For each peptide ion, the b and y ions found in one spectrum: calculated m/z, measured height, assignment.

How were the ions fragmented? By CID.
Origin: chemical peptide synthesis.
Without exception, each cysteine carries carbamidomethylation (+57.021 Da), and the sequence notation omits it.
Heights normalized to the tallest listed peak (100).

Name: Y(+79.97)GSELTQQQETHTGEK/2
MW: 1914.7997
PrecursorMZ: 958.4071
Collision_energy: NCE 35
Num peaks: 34
276.1554 1 y2
301.0584 4 b2
333.1768 10 y3
388.0904 5 b3
434.2245 21 y4
517.1330 4 b4
571.2834 17 y5
630.2171 11 b5
643.8022 4 y11(2+)
672.3311 43 y6
700.3442 27 y12(2+)
731.2648 8 b6
741.7985 1 b12(2+)
764.8655 21 y13(2+)
792.3223 1 b13(2+)
801.3737 42 y7
808.3815 25 y14(2+)
820.8331 2 b14(2+)
836.8923 11 y15(2+)
859.3234 17 b7
885.3544 22 b15(2+)
929.4323 48 y8
987.3819 11 b8
1057.4908 49 y9
1115.4406 14 b9
1185.5494 41 y10
1244.4830 15 b10
1286.5972 100 y11
1345.5308 4 b11
1399.6812 21 y12
1482.5897 15 b12
1583.6373 7 b13
1640.6588 3 b14
1769.7014 8 b15

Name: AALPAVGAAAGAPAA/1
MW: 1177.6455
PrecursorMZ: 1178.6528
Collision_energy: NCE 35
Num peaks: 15
523.3239 2 b6
528.2776 3 y7
580.3453 3 b7
599.3148 1 y8
651.3824 9 b8
656.3362 6 y9
722.4196 22 b9
755.4046 4 y10
793.4567 33 b10
850.4781 43 b11
921.5153 100 b12
923.4945 29 y12
1018.5680 18 b13
1036.5786 8 y13
1089.6051 72 b14

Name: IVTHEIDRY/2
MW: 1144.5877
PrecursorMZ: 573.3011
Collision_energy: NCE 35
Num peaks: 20
182.0812 4 y1
213.1598 5 b2
314.2074 3 b3
338.1823 11 y2
348.1716 1 y5(2+)
416.7010 34 y6(2+)
451.2664 6 b4
453.2092 7 y3
467.2249 100 y7(2+)
482.7642 41 b8(2+)
516.7591 17 y8(2+)
566.2933 14 y4
580.3090 4 b5
693.3930 5 b6
695.3359 33 y5
808.4199 9 b7
832.3948 16 y6
933.4424 32 y7
964.5211 2 b8
1032.5109 1 y8

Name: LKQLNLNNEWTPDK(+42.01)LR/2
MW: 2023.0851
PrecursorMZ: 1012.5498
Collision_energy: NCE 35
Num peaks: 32
370.2449 4 b3
458.3085 16 y3
483.3289 8 b4
534.2958 2 b9(2+)
573.3355 4 y4
597.3719 6 b5
657.8255 1 y10(2+)
670.3882 100 y5
710.4559 12 b6
714.3675 1 y11(2+)
771.4359 61 y6
783.8992 4 b13(2+)
824.4988 16 b7
891.9603 2 y14(2+)
925.4940 4 b15(2+)
938.5418 6 b8
956.0078 7 y15(2+)
957.5153 47 y7
1067.5844 15 b9
1086.5579 14 y8
1200.6007 15 y9
1253.6637 16 b10
1314.6437 45 y10
1354.7114 28 b11
1427.7278 25 y11
1451.7642 2 b12
1541.7706 19 y12
1566.7911 16 b13
1654.8547 18 y13
1736.8966 6 b14
1782.9133 5 y14
1849.9807 5 b15

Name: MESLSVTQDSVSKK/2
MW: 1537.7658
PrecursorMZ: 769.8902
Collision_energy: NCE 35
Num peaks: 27
261.0904 14 b2
275.2078 4 y2
348.1224 16 b3
362.2398 12 y3
396.2165 25 y7(2+)
446.7404 5 y8(2+)
461.3082 7 y4
496.2746 4 y9(2+)
539.7906 10 y10(2+)
548.3402 40 y5
596.3326 13 y11(2+)
639.8486 76 y12(2+)
647.3069 6 b6
663.3672 21 y6
704.3699 13 y13(2+)
748.3546 18 b7
791.4258 15 y7
876.4131 3 b8
892.4734 100 y8
991.5419 49 y9
1078.5739 85 y10
1177.5405 3 b11
1191.6580 10 y11
1264.5725 3 b12
1278.6899 19 y12
1392.6675 5 b13
1407.7325 2 y13